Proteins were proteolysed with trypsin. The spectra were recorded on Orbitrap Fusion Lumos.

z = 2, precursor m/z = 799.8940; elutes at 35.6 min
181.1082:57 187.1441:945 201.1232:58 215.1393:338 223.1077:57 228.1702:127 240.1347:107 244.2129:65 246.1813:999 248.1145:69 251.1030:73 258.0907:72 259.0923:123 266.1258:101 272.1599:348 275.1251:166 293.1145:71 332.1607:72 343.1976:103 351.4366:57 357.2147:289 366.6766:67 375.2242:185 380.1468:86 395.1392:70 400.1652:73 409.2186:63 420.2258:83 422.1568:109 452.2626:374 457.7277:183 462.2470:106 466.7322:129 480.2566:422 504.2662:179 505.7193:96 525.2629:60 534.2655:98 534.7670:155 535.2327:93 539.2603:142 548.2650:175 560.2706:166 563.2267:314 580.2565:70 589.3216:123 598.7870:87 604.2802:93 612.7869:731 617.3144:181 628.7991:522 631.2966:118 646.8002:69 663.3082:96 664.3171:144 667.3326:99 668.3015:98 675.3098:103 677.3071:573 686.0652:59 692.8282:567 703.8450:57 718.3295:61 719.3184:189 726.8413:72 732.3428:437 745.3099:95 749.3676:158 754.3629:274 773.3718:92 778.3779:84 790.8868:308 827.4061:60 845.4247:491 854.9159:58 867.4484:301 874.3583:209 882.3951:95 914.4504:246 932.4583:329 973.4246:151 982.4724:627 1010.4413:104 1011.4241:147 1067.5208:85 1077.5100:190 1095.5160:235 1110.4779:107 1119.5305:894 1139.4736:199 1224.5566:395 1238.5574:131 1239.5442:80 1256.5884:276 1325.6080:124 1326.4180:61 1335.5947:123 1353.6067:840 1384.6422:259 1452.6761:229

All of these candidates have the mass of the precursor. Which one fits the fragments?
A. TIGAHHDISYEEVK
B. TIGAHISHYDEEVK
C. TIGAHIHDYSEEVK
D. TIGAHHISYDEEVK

Final answer: A, TIGAHHDISYEEVK.

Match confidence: very strong
Peak annotations: a2 (187.1441), int IS (201.1232), b2 (215.1393), int SY-28 (223.1077), y2-18 (228.1702), y2 (246.1813), int SY (251.1030), int EE (259.0923), int GAH (266.1258), b3 (272.1599), int HH (275.1251), int YE (293.1145), b4 (343.1976), y3-18 (357.2147), b7^2 (366.6766), y3 (375.2242), int SYE (380.1468), int YEE (422.1568), a5 (452.2626), b9-18^2 (457.7277), b5-18 (462.2470), b9^2 (466.7322), b5 (480.2566), y4 (504.2662), b10-18^2 (539.2603), b10^2 (548.2650), y9^2 (560.2706), a6 (589.3216), b11^2 (612.7869), b6 (617.3144), y10^2 (628.7991), y11^2 (664.3171), y5 (667.3326), b12-18^2 (668.3015), b12^2 (677.3071), y12^2 (692.8282), b13^2 (726.8413), b7 (732.3428), y13^2 (749.3676), y6 (754.3629), precursor-18^2 (790.8868), b8 (845.4247), y7 (867.4484), b9-18 (914.4504), b9 (932.4583), y8 (982.4724), a10 (1067.5208), b10-18 (1077.5100), b10 (1095.5160), y9 (1119.5305), b11 (1224.5566), y10 (1256.5884), a12 (1325.6080), b12-18 (1335.5947), b12 (1353.6067), y12 (1384.6422), b13 (1452.6761)